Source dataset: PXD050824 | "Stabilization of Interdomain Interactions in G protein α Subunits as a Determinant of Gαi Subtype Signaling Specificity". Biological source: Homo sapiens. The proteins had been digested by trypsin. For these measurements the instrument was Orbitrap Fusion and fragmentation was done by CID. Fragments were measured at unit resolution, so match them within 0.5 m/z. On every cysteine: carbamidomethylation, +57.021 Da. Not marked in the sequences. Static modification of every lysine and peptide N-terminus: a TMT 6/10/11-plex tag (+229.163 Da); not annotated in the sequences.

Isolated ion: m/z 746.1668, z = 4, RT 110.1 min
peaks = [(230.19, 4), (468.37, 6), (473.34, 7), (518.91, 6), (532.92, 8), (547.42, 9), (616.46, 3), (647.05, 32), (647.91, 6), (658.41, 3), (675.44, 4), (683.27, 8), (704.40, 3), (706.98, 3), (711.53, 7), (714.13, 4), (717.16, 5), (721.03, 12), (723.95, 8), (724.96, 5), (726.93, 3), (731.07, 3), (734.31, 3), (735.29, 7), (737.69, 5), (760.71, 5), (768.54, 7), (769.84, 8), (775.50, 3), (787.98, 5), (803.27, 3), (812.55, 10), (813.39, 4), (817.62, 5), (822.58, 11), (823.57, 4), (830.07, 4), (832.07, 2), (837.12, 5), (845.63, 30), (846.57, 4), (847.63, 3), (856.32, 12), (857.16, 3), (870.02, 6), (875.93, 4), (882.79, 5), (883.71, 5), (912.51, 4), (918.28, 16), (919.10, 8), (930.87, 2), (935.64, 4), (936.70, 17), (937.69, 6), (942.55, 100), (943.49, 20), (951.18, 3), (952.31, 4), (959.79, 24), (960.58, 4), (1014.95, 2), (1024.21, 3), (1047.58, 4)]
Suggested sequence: WTVYREPGVEQDKIFQGNK
Conf.: very high, 99%
Bonds covered: 9 of 18; Protein match: Discoidin, CUB and LCCL domain-containing protein 2 (DCBLD2, Q96PD2); Position in protein: 392-410; Organism: Homo sapiens
Fragment ions: b6++ at 532.92, y3+ at 547.42, b3+ at 616.46, y7++ at 647.05, y4+ at 675.44, b14+++ at 721.03, b10++ at 723.95, y9++ at 768.54, b11++ at 787.98, b16+++ at 812.55, y5+ at 822.58, y5+ isotope at 823.57, b12++ at 845.63, y18+++ at 856.32, y13++ at 959.79, b6-NH3+ at 1047.58